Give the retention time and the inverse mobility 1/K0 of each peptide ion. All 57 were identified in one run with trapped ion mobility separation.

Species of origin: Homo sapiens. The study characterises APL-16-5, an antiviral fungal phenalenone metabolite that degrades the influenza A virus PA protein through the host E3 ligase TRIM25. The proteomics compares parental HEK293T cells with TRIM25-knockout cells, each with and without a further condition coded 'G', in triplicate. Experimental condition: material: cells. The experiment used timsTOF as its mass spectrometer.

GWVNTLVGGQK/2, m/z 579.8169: 45.7 min, 1/K0 0.909
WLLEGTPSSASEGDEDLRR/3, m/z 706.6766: 44.9 min, 1/K0 0.967
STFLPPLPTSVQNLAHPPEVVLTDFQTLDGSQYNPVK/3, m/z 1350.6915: 86.6 min, 1/K0 1.246
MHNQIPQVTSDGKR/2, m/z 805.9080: 11.3 min, 1/K0 1.044
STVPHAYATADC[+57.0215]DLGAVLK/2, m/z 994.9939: 47.0 min, 1/K0 1.186
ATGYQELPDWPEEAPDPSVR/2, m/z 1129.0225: 58.8 min, 1/K0 1.229
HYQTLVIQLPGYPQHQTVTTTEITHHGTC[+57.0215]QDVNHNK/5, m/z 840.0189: 41.9 min, 1/K0 1.036
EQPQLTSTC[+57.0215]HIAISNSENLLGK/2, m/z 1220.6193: 48.9 min, 1/K0 1.302
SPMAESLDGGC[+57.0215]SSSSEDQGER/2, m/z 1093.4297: 20.6 min, 1/K0 1.170
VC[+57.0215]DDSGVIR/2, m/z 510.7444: 13.4 min, 1/K0 0.852
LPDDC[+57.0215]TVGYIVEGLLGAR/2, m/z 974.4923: 89.2 min, 1/K0 1.162
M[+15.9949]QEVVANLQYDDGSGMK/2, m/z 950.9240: 37.0 min, 1/K0 1.137
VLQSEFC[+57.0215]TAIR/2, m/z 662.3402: 40.2 min, 1/K0 0.953
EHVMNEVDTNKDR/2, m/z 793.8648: 7.6 min, 1/K0 1.042
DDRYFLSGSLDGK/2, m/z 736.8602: 43.0 min, 1/K0 1.021
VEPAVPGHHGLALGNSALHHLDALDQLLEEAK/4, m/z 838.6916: 68.7 min, 1/K0 1.067
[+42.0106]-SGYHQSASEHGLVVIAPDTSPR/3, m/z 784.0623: 37.5 min, 1/K0 0.967
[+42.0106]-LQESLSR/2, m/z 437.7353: 18.7 min, 1/K0 0.836
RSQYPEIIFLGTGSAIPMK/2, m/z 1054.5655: 70.2 min, 1/K0 1.247
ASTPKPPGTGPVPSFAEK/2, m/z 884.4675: 32.1 min, 1/K0 1.140
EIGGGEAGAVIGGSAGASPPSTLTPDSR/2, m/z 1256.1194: 47.4 min, 1/K0 1.297
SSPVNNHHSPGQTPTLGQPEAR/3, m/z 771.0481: 13.1 min, 1/K0 0.915
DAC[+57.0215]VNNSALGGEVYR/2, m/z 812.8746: 31.7 min, 1/K0 1.059
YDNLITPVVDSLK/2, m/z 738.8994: 68.6 min, 1/K0 1.008
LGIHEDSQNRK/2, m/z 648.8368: 7.0 min, 1/K0 0.976
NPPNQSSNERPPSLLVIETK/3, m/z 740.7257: 43.1 min, 1/K0 0.942
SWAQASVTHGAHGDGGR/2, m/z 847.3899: 9.6 min, 1/K0 1.147
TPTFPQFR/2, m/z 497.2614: 42.4 min, 1/K0 0.832
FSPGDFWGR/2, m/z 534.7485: 56.7 min, 1/K0 0.845
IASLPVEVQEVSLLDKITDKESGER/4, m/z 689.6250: 71.9 min, 1/K0 0.937
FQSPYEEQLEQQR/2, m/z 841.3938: 34.7 min, 1/K0 1.058
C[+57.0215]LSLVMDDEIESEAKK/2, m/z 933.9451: 34.2 min, 1/K0 1.130
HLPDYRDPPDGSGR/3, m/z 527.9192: 13.9 min, 1/K0 0.821
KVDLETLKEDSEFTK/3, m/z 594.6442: 37.9 min, 1/K0 0.883
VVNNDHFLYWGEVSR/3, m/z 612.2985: 51.5 min, 1/K0 0.840
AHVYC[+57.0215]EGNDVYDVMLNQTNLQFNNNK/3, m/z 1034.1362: 61.5 min, 1/K0 1.047
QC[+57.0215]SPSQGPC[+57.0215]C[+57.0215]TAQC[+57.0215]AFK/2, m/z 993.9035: 22.0 min, 1/K0 1.142
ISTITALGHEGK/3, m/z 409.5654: 22.7 min, 1/K0 0.771
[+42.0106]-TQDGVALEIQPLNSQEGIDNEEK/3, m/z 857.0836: 49.7 min, 1/K0 0.983
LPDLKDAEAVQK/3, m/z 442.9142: 29.1 min, 1/K0 0.806
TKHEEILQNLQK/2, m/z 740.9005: 17.0 min, 1/K0 1.020
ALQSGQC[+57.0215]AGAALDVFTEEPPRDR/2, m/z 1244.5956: 50.8 min, 1/K0 1.334
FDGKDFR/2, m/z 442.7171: 12.9 min, 1/K0 0.812
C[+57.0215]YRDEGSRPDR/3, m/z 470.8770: 6.6 min, 1/K0 0.805
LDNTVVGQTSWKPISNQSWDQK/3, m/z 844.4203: 48.3 min, 1/K0 0.962
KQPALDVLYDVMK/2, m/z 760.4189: 63.7 min, 1/K0 1.042
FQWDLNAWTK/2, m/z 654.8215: 70.0 min, 1/K0 0.932
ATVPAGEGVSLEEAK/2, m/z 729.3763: 30.6 min, 1/K0 1.017
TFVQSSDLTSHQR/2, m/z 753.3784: 18.9 min, 1/K0 1.054
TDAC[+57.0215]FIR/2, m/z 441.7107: 22.2 min, 1/K0 0.798
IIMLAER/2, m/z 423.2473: 36.9 min, 1/K0 0.812
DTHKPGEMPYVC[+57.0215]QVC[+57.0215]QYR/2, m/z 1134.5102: 33.9 min, 1/K0 1.222
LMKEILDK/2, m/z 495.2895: 21.9 min, 1/K0 0.845
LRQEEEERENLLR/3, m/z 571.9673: 14.9 min, 1/K0 0.861
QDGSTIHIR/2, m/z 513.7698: 10.9 min, 1/K0 0.868
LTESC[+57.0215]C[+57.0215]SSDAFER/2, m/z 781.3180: 18.9 min, 1/K0 1.021
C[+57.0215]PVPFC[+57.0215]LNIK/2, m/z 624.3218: 58.9 min, 1/K0 0.928